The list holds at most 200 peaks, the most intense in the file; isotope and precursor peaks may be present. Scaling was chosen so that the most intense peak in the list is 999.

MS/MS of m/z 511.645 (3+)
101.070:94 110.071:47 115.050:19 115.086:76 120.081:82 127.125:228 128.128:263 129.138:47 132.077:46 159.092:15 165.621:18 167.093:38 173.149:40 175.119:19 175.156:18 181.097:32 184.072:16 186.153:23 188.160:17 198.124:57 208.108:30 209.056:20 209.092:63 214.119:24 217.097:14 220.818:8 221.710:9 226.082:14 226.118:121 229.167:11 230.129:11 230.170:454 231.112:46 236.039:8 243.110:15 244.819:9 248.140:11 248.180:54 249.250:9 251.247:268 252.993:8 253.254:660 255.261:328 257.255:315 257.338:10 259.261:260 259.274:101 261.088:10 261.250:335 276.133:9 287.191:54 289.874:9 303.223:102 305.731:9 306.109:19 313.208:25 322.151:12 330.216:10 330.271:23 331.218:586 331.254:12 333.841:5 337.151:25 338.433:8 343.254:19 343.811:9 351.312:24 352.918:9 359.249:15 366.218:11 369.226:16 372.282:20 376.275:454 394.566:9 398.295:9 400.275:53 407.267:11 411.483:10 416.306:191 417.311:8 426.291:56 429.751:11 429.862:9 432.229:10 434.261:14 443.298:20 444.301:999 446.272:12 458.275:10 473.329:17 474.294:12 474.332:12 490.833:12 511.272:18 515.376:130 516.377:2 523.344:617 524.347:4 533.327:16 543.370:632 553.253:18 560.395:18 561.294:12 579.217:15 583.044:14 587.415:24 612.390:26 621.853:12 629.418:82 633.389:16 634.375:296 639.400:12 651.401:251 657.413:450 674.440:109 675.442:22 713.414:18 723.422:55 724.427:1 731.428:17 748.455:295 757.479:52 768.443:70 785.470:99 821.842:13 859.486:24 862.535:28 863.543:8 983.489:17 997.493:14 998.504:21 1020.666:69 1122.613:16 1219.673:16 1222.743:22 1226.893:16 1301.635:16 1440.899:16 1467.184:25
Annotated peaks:
444.301	b2
543.370	b3
523.344	y2
331.218	b1
376.275	y1
230.170	intact tag
657.413	b4
634.375	y3-NH3
748.455	y4
128.128	reporter ion
651.401	y3
127.125	reporter ion
416.306	a2
515.376	a3
226.118	int(QP)
303.223	a1
785.470	b5
101.070	imm. Q
120.081	imm. F
629.418	a4
768.443	b5-NH3
198.124	int(QP-CO)
426.291	b2-H2O
757.479	a5
129.138	reporter ion
859.486	y5-NH3
214.119	int(VN)
731.428	y4-NH3
633.389	y3-H2O
359.249	y1-NH3
243.110	int(NQ)
639.400	b4-H2O
248.140	int(QF-CO)
366.218	y4-NH3²⁺
276.133	int(QF)
417.311	a2 M+1
524.347	y2 M+1
516.377	a3 M+1
Putative IDs:
1) (+229.16)-TLVNQPQFK(+229.16) [secure]
Mods: a TMT 6/10/11-plex tag on the N-terminus and a TMT 6/10/11-plex tag on K9 | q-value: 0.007 | Protein match: Elongation factor 1-gamma (MGAL_10B038562, A0A8B6FH66) | Position in protein: 189-197 | Stretches of unproven order: none

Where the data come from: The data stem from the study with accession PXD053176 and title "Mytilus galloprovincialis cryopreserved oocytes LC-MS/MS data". This one is from Mytilus galloprovincialis. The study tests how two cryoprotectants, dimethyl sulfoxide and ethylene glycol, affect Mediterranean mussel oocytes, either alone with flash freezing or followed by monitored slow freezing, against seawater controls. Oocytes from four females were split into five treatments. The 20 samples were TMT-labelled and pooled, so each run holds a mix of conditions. Sample details: material: oocytes; multiplexed conditions: seawater control, DMSO 1.5 M, ethylene glycol 1.5 M, each cryoprotectant with flash freezing or monitored slow freezing; fraction: 7. The protein sample was treated with trypsin for digestion. Spectra from LTQ Orbitrap Elite.